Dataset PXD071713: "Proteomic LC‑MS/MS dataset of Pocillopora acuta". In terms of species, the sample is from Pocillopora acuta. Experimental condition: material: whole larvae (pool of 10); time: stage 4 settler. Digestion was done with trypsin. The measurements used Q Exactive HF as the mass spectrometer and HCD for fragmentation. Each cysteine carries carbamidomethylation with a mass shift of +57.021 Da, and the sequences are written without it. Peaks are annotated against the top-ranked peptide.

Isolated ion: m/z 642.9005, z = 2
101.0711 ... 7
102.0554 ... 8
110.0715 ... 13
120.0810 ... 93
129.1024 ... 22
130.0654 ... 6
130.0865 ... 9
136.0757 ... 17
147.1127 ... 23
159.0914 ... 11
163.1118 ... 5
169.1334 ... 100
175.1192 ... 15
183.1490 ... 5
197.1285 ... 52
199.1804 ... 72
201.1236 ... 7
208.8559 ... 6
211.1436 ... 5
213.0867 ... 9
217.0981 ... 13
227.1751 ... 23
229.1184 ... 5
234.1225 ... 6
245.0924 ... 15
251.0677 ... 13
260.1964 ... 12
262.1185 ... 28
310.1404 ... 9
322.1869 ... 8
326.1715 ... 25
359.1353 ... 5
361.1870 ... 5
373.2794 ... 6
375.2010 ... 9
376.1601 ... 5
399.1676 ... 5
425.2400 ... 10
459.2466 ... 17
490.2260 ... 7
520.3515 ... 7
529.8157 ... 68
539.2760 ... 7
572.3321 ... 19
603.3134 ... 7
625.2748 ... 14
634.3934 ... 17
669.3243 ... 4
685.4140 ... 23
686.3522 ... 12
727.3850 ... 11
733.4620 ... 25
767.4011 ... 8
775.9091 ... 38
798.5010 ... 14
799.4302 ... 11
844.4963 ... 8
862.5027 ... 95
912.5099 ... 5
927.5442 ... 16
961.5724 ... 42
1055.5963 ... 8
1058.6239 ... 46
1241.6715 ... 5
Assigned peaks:
- y1+, 147.1127
- y2+, 260.1964
- y3+, 373.2794
- y4+, 520.3515
- y5+, 634.3934
- y6+, 733.4620
- y7+, 862.5027
- y8+, 961.5724
- y9+, 1058.6239
- y9++, 529.8157
- b2+, 227.1751
- b8+, 912.5099
- y1-H2O+, 129.1024
- y1-NH3+, 130.0865
- y7-H2O+, 844.4963
- a2+, 199.1804
- internal PV-CO, 169.1334
- internal LP-CO, 183.1490
- internal PV, 197.1285
- internal VE-CO, 201.1236
- internal LP, 211.1436
- internal VE, 229.1184
- internal PVE, 326.1715
- internal VNF, 361.1870
- internal NFL, 375.2010
- internal PVEV, 425.2400
- internal EVNF, 490.2260
- internal PVEVNF, 686.3522
- Imm-E, 102.0554
- Imm-F, 120.0810
Proposed peptides: {"ILPVEVNFLLK": "99%"}
Formula: C63H105N13O15; Calculated monoisotopic mass: 1283.7853 Da; Matched intensity: 67%; Cleavages seen: 9 of 10; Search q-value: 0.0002; Residues the ladder does not order: none
Likely interfering peptide: FNNPPDWQEILLHFR, charge 3, m/z 642.66; its peaks: y1+ 175.1192, b2+ 262.1185, y2+ 322.1869, b3+ 376.1601, y3+ 459.2466, y4+ 572.3321, y5+ 685.4140, y6+ 798.5010, y7+ 927.5442, y8+ 1055.5963, y9+ 1241.6715